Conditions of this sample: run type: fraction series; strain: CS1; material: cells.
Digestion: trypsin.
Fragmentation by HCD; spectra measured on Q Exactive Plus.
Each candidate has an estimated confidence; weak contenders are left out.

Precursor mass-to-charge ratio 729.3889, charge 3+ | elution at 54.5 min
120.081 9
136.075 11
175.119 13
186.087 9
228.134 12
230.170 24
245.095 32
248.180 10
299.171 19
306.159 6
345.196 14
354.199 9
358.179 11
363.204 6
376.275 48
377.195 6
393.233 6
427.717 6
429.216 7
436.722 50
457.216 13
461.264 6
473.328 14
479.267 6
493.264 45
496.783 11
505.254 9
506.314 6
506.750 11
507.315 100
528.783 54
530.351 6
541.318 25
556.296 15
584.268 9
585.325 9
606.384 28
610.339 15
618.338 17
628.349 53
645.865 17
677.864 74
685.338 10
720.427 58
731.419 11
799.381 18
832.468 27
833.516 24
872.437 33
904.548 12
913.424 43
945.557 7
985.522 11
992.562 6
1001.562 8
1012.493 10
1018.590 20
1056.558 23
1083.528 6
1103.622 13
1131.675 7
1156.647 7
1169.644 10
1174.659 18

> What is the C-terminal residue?
Arginine, written R.

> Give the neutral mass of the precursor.
Mass (neutral) 2185.145 Da, computed as (m/z − 1.00728) × 3.

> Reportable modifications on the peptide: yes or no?
Yes: a TMT 6/10/11-plex tag on the N-terminus.

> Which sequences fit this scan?
[TMT6plex]-YYENNVAGTLTLLQAMR (confidence 0.99)

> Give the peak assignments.
136.075: immonium Y; 175.119: y1; 228.134: int. VAG; 230.170: whole tag; 306.159: y2; 377.195: y3; 393.233: b1; 505.254: y4; 556.296: b2; 618.338: y5; 685.338: b3; 731.419: y6; 799.381: b4; 832.468: y7; 913.424: b5; 945.557: y8; 1012.493: b6; 1083.528: b7; 1103.622: y10; 1156.647: y11-H2O; 1174.659: y11
Another precursor seems to contribute: [TMT6plex]-DPVSPM[Oxidation]LAINALNVMK[TMT6plex] [z=3] - 376.275: y1; 507.315: y2; 541.318: b3; 606.384: y3; 628.349: b4; 720.427: y4; 833.516: y5; 872.437: b6; 904.548: y6; 985.522: b7; 1018.590: y7; 1056.558: b8; 1131.675: y8; 1169.644: b9